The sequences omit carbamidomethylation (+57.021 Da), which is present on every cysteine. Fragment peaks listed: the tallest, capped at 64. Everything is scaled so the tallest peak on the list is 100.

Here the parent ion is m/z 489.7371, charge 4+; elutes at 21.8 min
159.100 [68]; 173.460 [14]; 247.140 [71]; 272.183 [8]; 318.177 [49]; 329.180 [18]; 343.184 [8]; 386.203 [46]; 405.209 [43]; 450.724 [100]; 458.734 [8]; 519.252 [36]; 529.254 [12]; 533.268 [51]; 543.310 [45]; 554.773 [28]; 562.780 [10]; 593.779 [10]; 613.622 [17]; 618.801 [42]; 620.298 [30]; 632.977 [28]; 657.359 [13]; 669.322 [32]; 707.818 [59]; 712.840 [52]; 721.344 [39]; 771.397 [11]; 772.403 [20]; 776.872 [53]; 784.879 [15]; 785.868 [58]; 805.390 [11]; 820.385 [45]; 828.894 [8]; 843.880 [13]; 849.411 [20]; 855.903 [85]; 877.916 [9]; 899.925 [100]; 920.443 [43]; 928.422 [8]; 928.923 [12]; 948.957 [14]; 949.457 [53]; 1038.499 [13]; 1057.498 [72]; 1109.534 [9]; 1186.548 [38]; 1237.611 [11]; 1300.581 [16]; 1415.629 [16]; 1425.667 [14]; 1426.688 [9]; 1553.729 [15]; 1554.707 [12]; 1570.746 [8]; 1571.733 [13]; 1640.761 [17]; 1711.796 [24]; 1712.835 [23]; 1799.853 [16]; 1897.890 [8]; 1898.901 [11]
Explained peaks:
159.100	z1
272.183	z2
543.310	z4
657.359	z5
329.180	z5²⁺
771.397	z6
386.203	z6²⁺
450.724	z7²⁺
519.252	z8²⁺
554.773	z9²⁺
618.801	z10²⁺
669.322	z11²⁺
712.840	z12²⁺
776.872	z13²⁺
820.385	z14²⁺
855.903	z15²⁺
613.622	z16³⁺
247.140	c2
318.177	c3
405.209	c4
533.268	c5
620.298	c6
721.344	c7
849.411	c8
920.443	c9
1057.498	c10
529.254	c10²⁺
1186.548	c11
593.779	c11²⁺
1300.581	c12
707.818	c13²⁺
1570.746	c14
785.868	c14²⁺
899.925	c16²⁺
772.403	z6+H
1038.499	z8+H
1553.729	z13+H
1640.761	z14+H
Best candidate: TQASQSTQAHENNRDIR (prob. 99%)
Modified residues: none
Elemental formula: C76H126N30O31
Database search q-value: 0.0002
Organism: Mus musculus
Order not shown by the fragments: none

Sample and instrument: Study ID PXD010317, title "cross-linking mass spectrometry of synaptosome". Material from Mus musculus was analysed. Recorded for this sample: run type: fraction series; strain: C57BL/6; material: hippocampus; extract: synaptosome fraction; treatment: DSSO cross-linking; fraction: SCX fraction 19. The protein sample was treated with trypsin for digestion. These are ETD spectra acquired on LTQ Orbitrap Elite.